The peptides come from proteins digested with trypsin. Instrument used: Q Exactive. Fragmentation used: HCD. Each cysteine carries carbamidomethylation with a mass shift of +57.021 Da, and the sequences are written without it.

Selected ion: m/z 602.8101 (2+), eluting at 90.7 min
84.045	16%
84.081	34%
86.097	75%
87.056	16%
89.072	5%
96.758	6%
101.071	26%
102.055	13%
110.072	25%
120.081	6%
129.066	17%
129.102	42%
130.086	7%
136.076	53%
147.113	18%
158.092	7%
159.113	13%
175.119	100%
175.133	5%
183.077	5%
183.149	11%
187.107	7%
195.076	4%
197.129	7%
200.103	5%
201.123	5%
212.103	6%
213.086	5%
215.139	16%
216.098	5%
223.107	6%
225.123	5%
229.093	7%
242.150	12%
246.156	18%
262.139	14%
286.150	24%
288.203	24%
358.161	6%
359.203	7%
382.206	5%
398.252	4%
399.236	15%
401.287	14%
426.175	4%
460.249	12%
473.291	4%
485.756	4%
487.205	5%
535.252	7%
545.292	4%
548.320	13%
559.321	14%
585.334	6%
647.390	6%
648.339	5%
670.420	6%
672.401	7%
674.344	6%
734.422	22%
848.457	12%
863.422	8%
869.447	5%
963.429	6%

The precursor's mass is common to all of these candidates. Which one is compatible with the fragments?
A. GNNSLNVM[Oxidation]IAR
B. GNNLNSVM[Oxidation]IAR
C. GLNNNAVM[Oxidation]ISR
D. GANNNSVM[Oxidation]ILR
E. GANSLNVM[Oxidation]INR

D
For the b and y ions, the match counts are 3 for A, 3 for B, 1 for C, 8 for D and 3 for E.

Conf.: 99%
Fragment matches:
175.119: y1
288.203: y2
401.287: y3
548.320: y4
647.390: y5
734.422: y6
848.457: y7
129.066: b2
158.092: y1-NH3
670.420: y6-CH4SO
359.203: y6-NH3(2+)
101.071: a2
86.097: imm(L/I)
87.056: imm(N)
Further peaks fit a co-eluting peptide: RIQQQTNTYIVTPSR (3+, m/z 602.33): b3 398.252, y4 460.249, y5 559.321, y6 672.401